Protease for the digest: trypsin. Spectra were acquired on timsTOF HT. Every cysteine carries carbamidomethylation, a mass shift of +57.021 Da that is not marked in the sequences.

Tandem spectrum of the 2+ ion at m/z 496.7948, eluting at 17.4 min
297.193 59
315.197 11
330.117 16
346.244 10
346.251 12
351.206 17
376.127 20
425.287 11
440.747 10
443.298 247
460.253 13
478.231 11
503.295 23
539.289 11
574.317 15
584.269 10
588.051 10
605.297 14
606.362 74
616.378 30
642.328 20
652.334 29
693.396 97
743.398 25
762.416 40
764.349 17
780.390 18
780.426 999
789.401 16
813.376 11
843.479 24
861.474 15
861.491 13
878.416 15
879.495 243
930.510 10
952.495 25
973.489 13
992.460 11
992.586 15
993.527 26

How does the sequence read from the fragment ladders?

Taking the precursor at m/z 496.7948 with its charge of 2+, we get a neutral mass of 991.575 Da.

The y ladder begins at 19.018 (water plus a proton) and is read from the C-terminus:
y(n) 346.244: +327.226 = a gap (residues unknown)
y(n) 443.298: +97.054 = P
y(n) 606.362: +163.064 = Y
y(n) 693.396: +87.034 = S
y(n) 780.426: +87.030 = S
y(n) 879.495: +99.069 = V
From the last y ion to the whole peptide (MH+): 113.09 = L/I

That gives LVSSYP[327.226]; these steps do not settle the rest. Leu and Ile weigh the same, so both are written L.

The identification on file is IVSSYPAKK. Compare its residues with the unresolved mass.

327.226 = AKK (calculated 327.227)
Calculated mass 991.570 Da; observed 991.575 Da.

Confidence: 99%
Interpreted peaks:
* 297.193 = int. PAK
* 346.244 = y3
* 425.287 = y4-H2O
* 443.298 = y4
* 460.253 = int. YPAK
* 606.362 = y5
* 693.396 = y6
* 762.416 = y7-H2O
* 780.426 = y7
* 861.491 = y8-H2O
* 879.495 = y8
* 992.586 = p